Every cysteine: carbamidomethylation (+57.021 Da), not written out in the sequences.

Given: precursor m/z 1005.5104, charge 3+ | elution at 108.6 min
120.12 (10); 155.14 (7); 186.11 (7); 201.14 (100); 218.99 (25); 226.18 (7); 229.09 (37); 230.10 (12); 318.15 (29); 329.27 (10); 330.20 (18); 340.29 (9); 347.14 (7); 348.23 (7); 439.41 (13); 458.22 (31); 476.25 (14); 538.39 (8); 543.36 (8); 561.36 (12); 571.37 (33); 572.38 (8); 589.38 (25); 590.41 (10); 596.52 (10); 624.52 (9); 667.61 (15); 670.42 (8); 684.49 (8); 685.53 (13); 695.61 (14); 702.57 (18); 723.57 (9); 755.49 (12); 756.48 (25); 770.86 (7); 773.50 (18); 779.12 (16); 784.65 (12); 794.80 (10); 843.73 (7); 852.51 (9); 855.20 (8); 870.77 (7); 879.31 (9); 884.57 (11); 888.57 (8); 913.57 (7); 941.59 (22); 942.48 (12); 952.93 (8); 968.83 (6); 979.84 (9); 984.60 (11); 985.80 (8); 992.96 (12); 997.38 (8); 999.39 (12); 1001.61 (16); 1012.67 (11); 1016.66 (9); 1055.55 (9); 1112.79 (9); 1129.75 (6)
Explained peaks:
318.15,y3
756.48,y7
884.57,y8
941.59,y9
1012.67,y10
201.14,b2
348.23,b3
476.25,b4
589.38,b5
702.57,b6
773.50,b7
888.57,b8
1016.66,b9
1129.75,b10
779.12,b14(2+)
843.73,b15(2+)
879.31,b16(2+)
330.20,b3-18
458.22,b4-18
571.37,b5-18
684.49,b6-18
755.49,b7-18
561.36,a5
120.12,imm F
572.38,b5-18 isotope
590.41,b5 isotope
942.48,y9 isotope
Peptide call: EAM(+15.99)QILADQLVDNVEAFVAGKPQNVVEA
Posterior probability: 99%
Theoretical neutral mass: 3013.5067 Da
Matched intensity: 55%
Cleavages seen: 17 of 27
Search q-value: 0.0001
Neutral mass: 3013.509 Da
Order not shown by the fragments: E1-A2, V11-V14, F17-V18, P22-V25, V26-A28

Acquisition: The sample analysed here came from Methylorubrum extorquens PA1. Conditions of this sample: strain: PA1; material: bacterial cells. Digestion was done with trypsin. Precursors were fragmented using HCD; instrument: Orbitrap Fusion. Expect fragment mass errors of up to 0.5 m/z.